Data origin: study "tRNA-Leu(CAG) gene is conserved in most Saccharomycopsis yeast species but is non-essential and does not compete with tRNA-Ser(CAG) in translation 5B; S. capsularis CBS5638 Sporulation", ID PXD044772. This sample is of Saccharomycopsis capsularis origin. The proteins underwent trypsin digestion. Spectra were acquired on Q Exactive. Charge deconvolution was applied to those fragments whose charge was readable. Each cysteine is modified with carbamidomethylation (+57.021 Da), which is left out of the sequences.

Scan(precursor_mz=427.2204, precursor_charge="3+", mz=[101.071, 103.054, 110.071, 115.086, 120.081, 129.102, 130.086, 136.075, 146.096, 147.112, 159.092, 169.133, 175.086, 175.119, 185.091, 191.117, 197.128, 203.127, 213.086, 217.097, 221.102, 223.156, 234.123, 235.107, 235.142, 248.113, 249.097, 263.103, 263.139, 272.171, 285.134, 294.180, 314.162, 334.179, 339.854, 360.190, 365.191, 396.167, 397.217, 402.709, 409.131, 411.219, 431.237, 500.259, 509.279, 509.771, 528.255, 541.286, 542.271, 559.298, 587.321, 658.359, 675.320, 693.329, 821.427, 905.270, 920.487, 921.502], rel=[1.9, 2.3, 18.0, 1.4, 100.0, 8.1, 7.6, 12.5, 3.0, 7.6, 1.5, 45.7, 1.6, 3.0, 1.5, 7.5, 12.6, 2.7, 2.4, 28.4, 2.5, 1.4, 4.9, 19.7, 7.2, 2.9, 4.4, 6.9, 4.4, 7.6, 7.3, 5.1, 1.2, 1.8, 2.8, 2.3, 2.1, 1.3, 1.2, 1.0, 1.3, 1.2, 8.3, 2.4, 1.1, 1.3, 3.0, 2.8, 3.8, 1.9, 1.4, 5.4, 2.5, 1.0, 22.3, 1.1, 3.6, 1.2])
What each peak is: {"147.112": "y1 +K", "294.180": "y2 +F", "431.237": "y3 +H", "559.298": "y4 +Q", "658.359": "y5 +V", "821.427": "y6 +Y", "411.219": "y6^2", "920.487": "y7 +V", "509.279": "y8^2 +P", "339.854": "y8^3", "263.103": "b2 +FD", "129.102": "y1-H2O", "130.086": "y1-NH3", "541.286": "y4-H2O", "542.271": "y4-NH3", "402.709": "y6-NH3^2", "235.107": "a2", "169.133": "internal PV-CO", "185.091": "internal DP-CO", "197.128": "internal PV", "213.086": "internal DP", "235.142": "internal VY-CO", "263.139": "internal VY", "285.134": "internal HF", "360.190": "internal PVY", "365.191": "internal VQH", "528.255": "internal YVQH", "587.321": "internal PVYVQ", "101.071": "immonium Q", "110.071": "immonium H", "120.081": "immonium F", "136.075": "immonium Y"}
Leading candidate: FDPVYVQHFK
Match probability: 99%
Next best: none
PTMs: none
Calculated monoisotopic mass: 1278.6397 Da
Error: -0.3 ppm
Explained intensity: 78%
Backbone bonds with an ion: 8 of 9
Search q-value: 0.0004
Measured neutral mass: 1278.639 Da